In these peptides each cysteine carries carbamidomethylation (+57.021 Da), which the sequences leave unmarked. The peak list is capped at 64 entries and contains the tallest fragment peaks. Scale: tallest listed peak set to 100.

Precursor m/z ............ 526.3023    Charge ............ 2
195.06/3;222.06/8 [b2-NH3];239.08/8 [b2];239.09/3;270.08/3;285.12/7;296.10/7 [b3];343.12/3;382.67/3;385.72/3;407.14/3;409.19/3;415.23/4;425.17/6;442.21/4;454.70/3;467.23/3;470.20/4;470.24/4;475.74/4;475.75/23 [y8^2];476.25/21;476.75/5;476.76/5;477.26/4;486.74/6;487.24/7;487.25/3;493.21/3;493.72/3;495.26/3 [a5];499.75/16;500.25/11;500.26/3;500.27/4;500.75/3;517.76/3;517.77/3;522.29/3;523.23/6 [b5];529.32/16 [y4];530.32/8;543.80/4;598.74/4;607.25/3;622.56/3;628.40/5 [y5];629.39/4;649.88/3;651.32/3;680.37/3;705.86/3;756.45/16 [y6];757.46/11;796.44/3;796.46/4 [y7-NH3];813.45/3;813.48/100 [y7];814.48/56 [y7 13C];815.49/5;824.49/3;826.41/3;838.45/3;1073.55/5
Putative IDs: {"THGQVLQIR": 0.99}
Mods: none
Molecular formula: C45H78N16O13
Calculated mass: 1050.5934 Da
Mass error: -3.2 ppm
Share of listed intensity explained: 51%
Bonds covered: 5 of 8
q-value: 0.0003
From protein: 60S ribosomal protein L18a (A0A7L5NT23)
Residues: 57-65
Precursor neutral mass: 1050.590 Da
Residues the ladder does not order: L6-R9

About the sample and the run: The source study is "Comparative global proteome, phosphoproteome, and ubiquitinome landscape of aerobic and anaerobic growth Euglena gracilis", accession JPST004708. This one is from Euglena gracilis. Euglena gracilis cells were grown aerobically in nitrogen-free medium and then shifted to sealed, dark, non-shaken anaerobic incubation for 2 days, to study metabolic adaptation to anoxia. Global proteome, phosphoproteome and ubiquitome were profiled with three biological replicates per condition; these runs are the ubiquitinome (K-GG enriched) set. Sample conditions: strain: NIES-48; material: cells; treatment: anaerobic (sealed, dark, no shaking, 2 days); medium: nitrogen-free modified Cramer-Myers medium pH 3.5; extract: K-epsilon-GG ubiquitin remnant peptide enrichment; method: timsTOF HT, 60 min gradient, DDA. Peptides were produced with trypsin as the protease. Fragment m/z values are accurate only to about 0.5.